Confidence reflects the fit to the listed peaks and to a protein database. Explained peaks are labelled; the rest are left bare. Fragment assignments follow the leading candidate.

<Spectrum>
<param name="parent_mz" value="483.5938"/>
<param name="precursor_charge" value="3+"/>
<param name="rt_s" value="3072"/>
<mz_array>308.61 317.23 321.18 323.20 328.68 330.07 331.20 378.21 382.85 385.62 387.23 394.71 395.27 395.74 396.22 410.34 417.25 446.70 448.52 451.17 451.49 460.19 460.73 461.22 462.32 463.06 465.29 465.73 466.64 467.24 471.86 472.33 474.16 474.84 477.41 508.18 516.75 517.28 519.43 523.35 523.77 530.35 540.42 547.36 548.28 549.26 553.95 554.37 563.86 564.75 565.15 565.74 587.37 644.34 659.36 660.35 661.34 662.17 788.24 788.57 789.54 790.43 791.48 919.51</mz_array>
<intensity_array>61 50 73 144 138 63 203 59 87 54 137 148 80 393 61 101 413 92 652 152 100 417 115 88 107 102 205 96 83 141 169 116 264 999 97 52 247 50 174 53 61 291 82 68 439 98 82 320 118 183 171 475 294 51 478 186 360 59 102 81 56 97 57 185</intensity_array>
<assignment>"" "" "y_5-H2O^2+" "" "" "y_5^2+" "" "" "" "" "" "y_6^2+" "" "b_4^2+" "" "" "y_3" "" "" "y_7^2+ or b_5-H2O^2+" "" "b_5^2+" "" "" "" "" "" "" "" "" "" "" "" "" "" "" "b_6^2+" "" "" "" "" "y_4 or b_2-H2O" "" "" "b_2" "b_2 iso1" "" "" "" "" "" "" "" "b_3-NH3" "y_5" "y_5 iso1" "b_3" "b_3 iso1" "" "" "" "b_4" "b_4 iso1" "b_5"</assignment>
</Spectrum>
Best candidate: [TMTpro]-ENLEELNQR, probability 99%
Error: +0.3 ppm
Share of listed intensity explained: 37%
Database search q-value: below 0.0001
Stretches of unproven order: E1-N2, N7-R9

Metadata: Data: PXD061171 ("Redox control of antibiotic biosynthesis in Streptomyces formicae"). Material from Streptomyces formicae was analysed. Recorded for this sample: material: whole-cell biomass; medium: SFM agar; time: 5 days growth. Proteins were proteolysed with trypsin. Tandem mass spectra were obtained on Orbitrap Eclipse by means of CID fragmentation. Expect fragment mass errors of up to 0.5 m/z.